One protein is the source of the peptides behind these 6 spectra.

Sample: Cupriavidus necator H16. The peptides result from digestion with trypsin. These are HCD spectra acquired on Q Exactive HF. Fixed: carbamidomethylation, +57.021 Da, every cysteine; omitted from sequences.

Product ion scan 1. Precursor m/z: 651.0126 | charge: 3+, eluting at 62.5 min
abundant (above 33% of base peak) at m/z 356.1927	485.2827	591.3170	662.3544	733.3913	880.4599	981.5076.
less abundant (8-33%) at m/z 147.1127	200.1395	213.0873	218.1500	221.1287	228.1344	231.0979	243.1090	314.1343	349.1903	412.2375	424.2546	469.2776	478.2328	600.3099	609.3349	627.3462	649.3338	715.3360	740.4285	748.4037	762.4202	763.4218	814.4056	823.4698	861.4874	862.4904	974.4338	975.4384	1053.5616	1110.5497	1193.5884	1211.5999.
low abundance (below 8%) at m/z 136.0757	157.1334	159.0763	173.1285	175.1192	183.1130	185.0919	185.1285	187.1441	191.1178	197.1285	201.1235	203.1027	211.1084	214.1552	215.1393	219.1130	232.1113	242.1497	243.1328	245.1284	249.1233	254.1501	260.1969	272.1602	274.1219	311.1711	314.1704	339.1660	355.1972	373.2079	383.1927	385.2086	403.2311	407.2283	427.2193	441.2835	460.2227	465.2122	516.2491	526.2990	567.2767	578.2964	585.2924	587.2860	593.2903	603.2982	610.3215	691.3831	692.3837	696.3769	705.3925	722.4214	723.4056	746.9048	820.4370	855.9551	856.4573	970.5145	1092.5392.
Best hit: INQIGTLTETFAAIEMAK (very high)
Fragment assignments: 147.1127 y1; 157.1334 int(AI-CO); 159.0763 int(GT); 185.1285 int(AI); 187.1441 int(TL-CO); 191.1178 int(FA-CO); 197.1285 int(TL-H2O); 200.1395 a2; 201.1235 y2-NH3; 203.1027 int(TE-CO); 211.1084 b2-NH3; 213.0873 int(TE-H2O); 214.1552 int(QI-CO); 215.1393 int(TL); 218.1500 y2; 219.1130 int(FA); 221.1287 int(TF-CO); 228.1344 b2; 231.0979 int(TE); 242.1497 int(QI); 243.1090 int(NQ); 243.1328 int(IE); 249.1233 int(TF); 254.1501 int(IGT-H2O); 272.1602 int(IGT); 314.1704 int(AIE); 339.1660 b3-NH3; 349.1903 y3; 356.1927 b3; 373.2079 int(GTLT); 385.2086 int(AAIE); 403.2311 int(FAAI); 441.2835 a4; 460.2227 y4-H2O; 469.2776 b4; 478.2328 y4; 526.2990 b5; 591.3170 y5; 609.3349 b6-H2O; 610.3215 b6-NH3; 627.3462 b6; 662.3544 y6; 722.4214 b7-H2O; 723.4056 b7-NH3; 733.3913 y7; 740.4285 b7; 823.4698 b8-H2O; 880.4599 y8; 970.5145 b9; 981.5076 y9; 1053.5616 b10-H2O; 1092.5392 y10-H2O; 1110.5497 y10; 1193.5884 y11-H2O; 1211.5999 y11

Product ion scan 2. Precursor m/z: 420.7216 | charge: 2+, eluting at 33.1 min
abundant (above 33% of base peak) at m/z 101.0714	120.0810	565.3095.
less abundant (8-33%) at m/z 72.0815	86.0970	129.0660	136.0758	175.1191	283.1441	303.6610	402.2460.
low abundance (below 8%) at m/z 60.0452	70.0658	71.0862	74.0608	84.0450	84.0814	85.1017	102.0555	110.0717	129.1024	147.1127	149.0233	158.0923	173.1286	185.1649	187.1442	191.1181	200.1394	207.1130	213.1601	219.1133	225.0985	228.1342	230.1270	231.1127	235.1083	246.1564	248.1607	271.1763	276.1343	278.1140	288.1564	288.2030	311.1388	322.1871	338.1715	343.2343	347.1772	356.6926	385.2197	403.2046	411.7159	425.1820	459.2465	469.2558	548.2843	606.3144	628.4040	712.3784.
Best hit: GAFYNLR (very high)
Fragment assignments: 86.0970 immonium L/I; 101.0714 a2; 120.0810 immonium F; 129.0660 b2; 136.0758 immonium Y; 158.0923 y1-NH3; 175.1191 y1; 191.1181 int(AF-CO); 200.1394 int(NL-CO); 219.1133 int(AF); 228.1342 int(NL); 271.1763 y2-NH3; 276.1343 b3; 278.1140 int(YN); 283.1441 int(FY-CO); 288.2030 y2; 311.1388 int(FY); 356.6926 y5²⁺; 385.2197 y3-NH3; 402.2460 y3; 411.7159 precursor-H2O²⁺; 425.1820 int(FYN); 548.2843 y4-NH3; 565.3095 y4; 712.3784 y5

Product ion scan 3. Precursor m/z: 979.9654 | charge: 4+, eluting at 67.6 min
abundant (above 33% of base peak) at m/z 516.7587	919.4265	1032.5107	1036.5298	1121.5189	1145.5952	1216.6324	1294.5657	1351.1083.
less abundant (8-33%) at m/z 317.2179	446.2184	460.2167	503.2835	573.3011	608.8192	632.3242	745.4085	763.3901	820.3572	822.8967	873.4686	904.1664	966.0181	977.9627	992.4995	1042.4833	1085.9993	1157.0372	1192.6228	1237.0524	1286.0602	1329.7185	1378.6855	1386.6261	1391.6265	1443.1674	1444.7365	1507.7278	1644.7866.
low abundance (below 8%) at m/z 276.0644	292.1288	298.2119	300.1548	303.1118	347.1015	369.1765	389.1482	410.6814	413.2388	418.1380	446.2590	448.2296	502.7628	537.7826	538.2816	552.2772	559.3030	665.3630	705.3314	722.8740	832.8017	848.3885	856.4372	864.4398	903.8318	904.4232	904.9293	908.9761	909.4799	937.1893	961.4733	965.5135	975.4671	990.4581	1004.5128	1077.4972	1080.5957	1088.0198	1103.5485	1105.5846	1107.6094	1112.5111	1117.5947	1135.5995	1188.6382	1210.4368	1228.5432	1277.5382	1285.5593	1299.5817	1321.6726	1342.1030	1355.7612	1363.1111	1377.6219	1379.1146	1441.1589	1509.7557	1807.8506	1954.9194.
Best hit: AGYRAGEDVLLALDCAASEFYHEGEGVYQLEGEGLK (very high)
Fragment assignments: 276.0644 int(DC); 292.1288 b3; 298.2119 int(LLA); 300.1548 int(ALD); 303.1118 int(CAA); 317.2179 y3; 347.1015 int(DCA); 389.1482 int(LDC); 410.6814 b8²⁺; 413.2388 int(LALD); 418.1380 int(DCAA); 446.2590 y4; 448.2296 b4; 460.2167 b9²⁺; 503.2835 y5; 516.7587 b10²⁺; 559.3030 y10-H2O²⁺; 573.3011 b11²⁺; 608.8192 b12²⁺; 632.3242 y6; 665.3630 b13²⁺; 705.3314 b7; 722.8740 b14²⁺; 745.4085 y7; 820.3572 b8; 822.8967 y15²⁺; 856.4372 y8-NH3; 873.4686 y8; 904.4232 y16²⁺; 904.9293 y16²⁺ M+1; 919.4265 b9; 975.4671 precursor-H2O⁴⁺; 977.9627 y17²⁺; 1004.5128 a10; 1032.5107 b10; 1036.5298 y9; 1042.4833 y18²⁺; 1085.9993 y19²⁺; 1112.5111 y20-H2O²⁺; 1117.5947 y10-H2O; 1121.5189 y20²⁺; 1135.5995 y10; 1145.5952 b11; 1157.0372 y21²⁺; 1188.6382 a12; 1192.6228 y11; 1216.6324 b12; 1228.5432 y22-NH3²⁺; 1237.0524 y22²⁺; 1285.5593 y23-H2O²⁺; 1286.0602 y23-NH3²⁺; 1294.5657 y23²⁺; 1321.6726 y12; 1329.7185 b13; 1342.1030 y24-H2O²⁺; 1351.1083 y24²⁺; 1363.1111 b25²⁺; 1377.6219 y25-H2O²⁺; 1378.6855 y13; 1386.6261 y25²⁺; 1391.6265 b26²⁺; 1441.1589 b27²⁺; 1443.1674 y26²⁺; 1444.7365 b14; 1507.7278 y14; 1644.7866 y15; 1807.8506 y16; 1954.9194 y17

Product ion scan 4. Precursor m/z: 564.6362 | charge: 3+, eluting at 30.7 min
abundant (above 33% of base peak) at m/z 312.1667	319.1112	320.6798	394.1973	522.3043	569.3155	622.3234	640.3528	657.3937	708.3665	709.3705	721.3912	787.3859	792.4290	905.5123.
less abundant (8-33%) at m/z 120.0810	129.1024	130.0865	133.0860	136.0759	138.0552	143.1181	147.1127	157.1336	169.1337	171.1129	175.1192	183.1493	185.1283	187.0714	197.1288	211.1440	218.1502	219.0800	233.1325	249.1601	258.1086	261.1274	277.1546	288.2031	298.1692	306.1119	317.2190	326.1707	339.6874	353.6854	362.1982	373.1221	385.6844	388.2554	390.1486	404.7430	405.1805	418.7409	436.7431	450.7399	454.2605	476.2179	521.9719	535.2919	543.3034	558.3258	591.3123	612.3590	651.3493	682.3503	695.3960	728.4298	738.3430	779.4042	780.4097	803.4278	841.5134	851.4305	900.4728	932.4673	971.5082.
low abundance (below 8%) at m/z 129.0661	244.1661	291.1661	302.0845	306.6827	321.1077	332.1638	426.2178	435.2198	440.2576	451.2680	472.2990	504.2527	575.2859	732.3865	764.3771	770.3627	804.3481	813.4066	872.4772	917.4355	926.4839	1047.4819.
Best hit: GRLGANAM(ox)LAVSM(ox)AVAK (very high)
Fragment assignments: 129.0661 int(GA); 129.1024 y1-H2O; 130.0865 y1-NH3; 143.1181 int(LG-CO); 147.1127 y1; 157.1336 int(LA-CO); 171.1129 int(LG); 185.1283 int(LA); 218.1502 y2; 219.0800 int(AM(ox)); 233.1325 int(M(ox)L-CO); 261.1274 int(M(ox)L); 306.1119 int(SM(ox)A); 312.1667 b7-NH3²⁺; 317.2190 y3; 320.6798 b7²⁺; 332.1638 int(AM(ox)L); 385.6844 b8-NH3²⁺; 388.2554 y4; 394.1973 b8²⁺; 405.1805 int(AVSM(ox)); 450.7399 b9²⁺; 535.2919 y5; 543.3034 precursor-CH4SO³⁺; 558.3258 y6-CH4SO; 569.3155 b6; 612.3590 a7; 622.3234 y6; 640.3528 b7; 657.3937 y7-CH4SO; 721.3912 y7; 728.4298 y8-CH4SO; 770.3627 b8-NH3; 787.3859 b8; 792.4290 y8; 841.5134 y9-CH4SO; 872.4772 a9; 900.4728 b9; 905.5123 y9; 971.5082 b10

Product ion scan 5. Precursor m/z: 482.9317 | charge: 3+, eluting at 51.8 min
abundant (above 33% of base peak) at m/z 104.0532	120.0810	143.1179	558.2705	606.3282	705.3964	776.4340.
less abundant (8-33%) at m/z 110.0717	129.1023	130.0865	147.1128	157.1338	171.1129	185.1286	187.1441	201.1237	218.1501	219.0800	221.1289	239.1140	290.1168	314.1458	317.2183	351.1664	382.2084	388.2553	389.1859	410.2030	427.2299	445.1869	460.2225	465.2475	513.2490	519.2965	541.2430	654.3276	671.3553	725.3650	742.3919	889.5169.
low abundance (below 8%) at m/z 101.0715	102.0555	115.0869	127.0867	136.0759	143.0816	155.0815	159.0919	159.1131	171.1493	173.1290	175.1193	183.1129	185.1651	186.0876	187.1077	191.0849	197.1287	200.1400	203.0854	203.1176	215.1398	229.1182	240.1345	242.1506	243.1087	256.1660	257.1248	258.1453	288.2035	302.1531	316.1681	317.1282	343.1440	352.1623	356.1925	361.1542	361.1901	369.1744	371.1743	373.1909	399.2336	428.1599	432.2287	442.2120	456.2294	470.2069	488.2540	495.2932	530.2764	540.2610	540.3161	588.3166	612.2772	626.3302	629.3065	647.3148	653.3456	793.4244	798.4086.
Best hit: LGANAMLAVSMAVAK (very high)
Fragment assignments: 104.0532 immonium M; 129.1023 y1-H2O; 130.0865 y1-NH3; 143.1179 a2; 147.1128 y1; 157.1338 int(LA-CO); 159.1131 y3²⁺; 171.1129 b2; 185.1286 int(LA); 186.0876 int(AN); 187.1077 int(VS); 191.0849 int(SM-CO); 200.1400 y2-H2O; 201.1237 y2-NH3; 203.0854 int(AM); 218.1501 y2; 219.0800 int(SM); 240.1345 int(AVS-H2O); 242.1506 b3; 243.1087 int(GAN); 257.1248 int(ANA); 258.1453 int(AVS); 290.1168 int(SMA); 302.1531 int(MAV); 314.1458 int(GANA); 316.1681 int(AML); 317.1282 int(NAM); 317.2183 y3; 356.1925 b4; 373.1909 int(MAVA); 388.2553 y4; 389.1859 int(AVSM); 399.2336 a5; 410.2030 b5-NH3; 427.2299 b5; 519.2965 y5; 530.2764 a6; 540.2610 b6-H2O; 541.2430 b6-NH3; 558.2705 b6; 588.3166 y6-H2O; 606.3282 y6; 653.3456 b7-H2O; 654.3276 b7-NH3; 671.3553 b7; 705.3964 y7; 725.3650 b8-NH3; 742.3919 b8; 776.4340 y8; 889.5169 y9

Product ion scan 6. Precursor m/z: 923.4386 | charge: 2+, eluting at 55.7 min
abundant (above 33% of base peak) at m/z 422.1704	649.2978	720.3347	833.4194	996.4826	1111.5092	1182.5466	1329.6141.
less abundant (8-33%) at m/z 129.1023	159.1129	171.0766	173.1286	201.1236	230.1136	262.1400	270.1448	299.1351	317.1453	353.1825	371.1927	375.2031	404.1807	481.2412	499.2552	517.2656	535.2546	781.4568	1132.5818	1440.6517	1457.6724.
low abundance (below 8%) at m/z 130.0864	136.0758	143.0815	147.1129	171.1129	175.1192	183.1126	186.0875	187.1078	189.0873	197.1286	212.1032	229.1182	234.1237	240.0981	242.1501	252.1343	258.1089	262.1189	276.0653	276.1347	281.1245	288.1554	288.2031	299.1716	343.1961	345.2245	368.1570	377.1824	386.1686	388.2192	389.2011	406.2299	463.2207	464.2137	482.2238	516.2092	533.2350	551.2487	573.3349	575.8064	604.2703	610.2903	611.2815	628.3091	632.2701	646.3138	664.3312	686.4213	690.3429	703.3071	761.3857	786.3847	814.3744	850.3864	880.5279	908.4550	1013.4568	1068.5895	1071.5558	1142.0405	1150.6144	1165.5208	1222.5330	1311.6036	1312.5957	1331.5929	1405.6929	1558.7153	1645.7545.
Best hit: LSSTQFADYLANLCDK (very high)
Fragment assignments: 129.1023 y1-H2O; 130.0864 y1-NH3; 136.0758 immonium Y; 147.1129 y1; 171.0766 int(ST-H2O); 173.1286 a2; 183.1126 b2-H2O; 186.0875 int(AN); 189.0873 int(ST); 201.1236 b2; 212.1032 int(TQ-H2O); 230.1136 int(TQ); 262.1400 y2; 270.1448 b3-H2O; 276.0653 int(CD); 276.1347 int(QF); 288.1554 b3; 299.1351 int(STQ-H2O); 299.1716 int(LAN); 317.1453 int(STQ); 371.1927 b4-H2O; 377.1824 int(TQF); 389.2011 b4; 404.1807 int(SSTQ); 422.1704 y3; 463.2207 int(ADYL); 464.2137 int(STQF); 499.2552 b5-H2O; 517.2656 b5; 535.2546 y4; 632.2701 y5-NH3; 646.3138 b6-H2O; 649.2978 y5; 664.3312 b6; 703.3071 y6-NH3; 720.3347 y6; 814.3744 y14-H2O²⁺; 833.4194 y7; 850.3864 b8; 996.4826 y8; 1013.4568 b9; 1111.5092 y9; 1165.5208 y10-NH3; 1182.5466 y10; 1312.5957 y11-NH3; 1329.6141 y11; 1440.6517 y12-NH3; 1457.6724 y12; 1558.7153 y13; 1645.7545 y14

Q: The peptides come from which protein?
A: Enolase (eno, Q0KCE2).

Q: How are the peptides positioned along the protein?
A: GRLGANAMLAVSMAVAK (104-120), LGANAMLAVSMAVAK (106-120), AGYRAGEDVLLALDCAASEFYHEGEGVYQLEGEGLK (229-264), LSSTQFADYLANLCDK (265-280), INQIGTLTETFAAIEMAK (340-357), GAFYNLR (423-429).

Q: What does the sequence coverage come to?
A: The peptides cover 94 of the 429 residues, i.e. 22%.